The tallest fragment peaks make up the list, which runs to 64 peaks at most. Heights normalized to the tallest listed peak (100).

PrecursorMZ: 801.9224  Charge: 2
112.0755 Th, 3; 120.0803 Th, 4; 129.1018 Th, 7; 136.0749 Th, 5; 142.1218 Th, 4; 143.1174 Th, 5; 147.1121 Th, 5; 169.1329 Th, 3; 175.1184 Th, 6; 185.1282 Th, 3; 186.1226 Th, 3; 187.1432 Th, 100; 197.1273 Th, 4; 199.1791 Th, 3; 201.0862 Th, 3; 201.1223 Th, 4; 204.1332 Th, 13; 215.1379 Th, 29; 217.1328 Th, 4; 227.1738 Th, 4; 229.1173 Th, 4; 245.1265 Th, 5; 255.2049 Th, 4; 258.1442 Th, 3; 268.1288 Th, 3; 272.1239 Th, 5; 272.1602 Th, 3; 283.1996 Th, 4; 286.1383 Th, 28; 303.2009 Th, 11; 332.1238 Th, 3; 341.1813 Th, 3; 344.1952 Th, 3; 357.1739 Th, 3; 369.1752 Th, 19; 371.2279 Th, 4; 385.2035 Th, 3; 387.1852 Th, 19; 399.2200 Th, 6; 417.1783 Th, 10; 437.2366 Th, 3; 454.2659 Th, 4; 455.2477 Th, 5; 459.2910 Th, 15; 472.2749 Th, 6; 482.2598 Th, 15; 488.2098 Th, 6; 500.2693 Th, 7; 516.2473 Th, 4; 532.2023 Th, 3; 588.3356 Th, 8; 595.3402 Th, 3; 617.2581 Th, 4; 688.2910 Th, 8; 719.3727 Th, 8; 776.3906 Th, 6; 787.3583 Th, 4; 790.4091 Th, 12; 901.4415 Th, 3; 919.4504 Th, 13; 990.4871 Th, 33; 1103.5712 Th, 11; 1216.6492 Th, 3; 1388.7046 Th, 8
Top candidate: TIGDLIAEAMEK[Formyl]VGK [high]
Error: -2.0 ppm
Share of listed intensity explained: 81%
Bonds covered: 13 of 14
Source protein: Chaperonin GroEL (groEL, A0A0K2G9S5)
Species: Nitrospira moscoviensis
Neutral mass: 1601.830 Da
Fragment annotation:
112.0755 Th, 3 unassigned; 120.0803 Th, 4 unassigned; 129.1018 Th, 7 y1-H2O; 136.0749 Th, 5 unassigned; 142.1218 Th, 4 unassigned; 143.1174 Th, 5 unassigned; 147.1121 Th, 5 y1; 169.1329 Th, 3 unassigned; 175.1184 Th, 6 unassigned; 185.1282 Th, 3 int. IA; 186.1226 Th, 3 y2-H2O; 187.1432 Th, 100 a2; 197.1273 Th, 4 b2-H2O; 199.1791 Th, 3 int. LI-CO; 201.0862 Th, 3 int. AE; 201.1223 Th, 4 int. DL-CO; 204.1332 Th, 13 y2; 215.1379 Th, 29 b2; 217.1328 Th, 4 unassigned; 227.1738 Th, 4 int. LI; 229.1173 Th, 4 int. DL; 245.1265 Th, 5 unassigned; 255.2049 Th, 4 unassigned; 258.1442 Th, 3 int. EK[Formyl]-CO; 268.1288 Th, 3 int. EK[Formyl]-H2O; 272.1239 Th, 5 int. AEA; 272.1602 Th, 3 b3; 283.1996 Th, 4 unassigned; 286.1383 Th, 28 int. EK[Formyl]; 303.2009 Th, 11 y3; 332.1238 Th, 3 int. EAM; 341.1813 Th, 3 unassigned; 344.1952 Th, 3 unassigned; 357.1739 Th, 3 unassigned; 369.1752 Th, 19 b4-H2O; 371.2279 Th, 4 unassigned; 385.2035 Th, 3 int. EK[Formyl]V; 387.1852 Th, 19 b4; 399.2200 Th, 6 int. IGDL; 417.1783 Th, 10 int. MEK[Formyl]; 437.2366 Th, 3 unassigned; 454.2659 Th, 4 unassigned; 455.2477 Th, 5 unassigned; 459.2910 Th, 15 y4; 472.2749 Th, 6 a5; 482.2598 Th, 15 b5-H2O; 488.2098 Th, 6 unassigned; 500.2693 Th, 7 b5; 516.2473 Th, 4 int. MEK[Formyl]V; 532.2023 Th, 3 unassigned; 588.3356 Th, 8 y5; 595.3402 Th, 3 b6-H2O; 617.2581 Th, 4 unassigned; 688.2910 Th, 8 unassigned; 719.3727 Th, 8 y6; 776.3906 Th, 6 unassigned; 787.3583 Th, 4 unassigned; 790.4091 Th, 12 y7; 901.4415 Th, 3 y8-H2O; 919.4504 Th, 13 y8; 990.4871 Th, 33 y9; 1103.5712 Th, 11 y10; 1216.6492 Th, 3 y11; 1388.7046 Th, 8 y13

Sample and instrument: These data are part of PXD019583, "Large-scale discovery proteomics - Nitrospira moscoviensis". The sample was sourced from Nitrospira moscoviensis. Experimental condition: run type: fraction series; strain: M-1; genome: NZ_CP011801.1; material: cells; medium: NOB mineral salts medium with nitrite; setting: membrane bioreactor, steady state; extract: soluble protein fraction, high pH reversed-phase fractionated; fraction: high pH fraction 6. The sample was digested using trypsin. The instrument in this experiment was Q Exactive.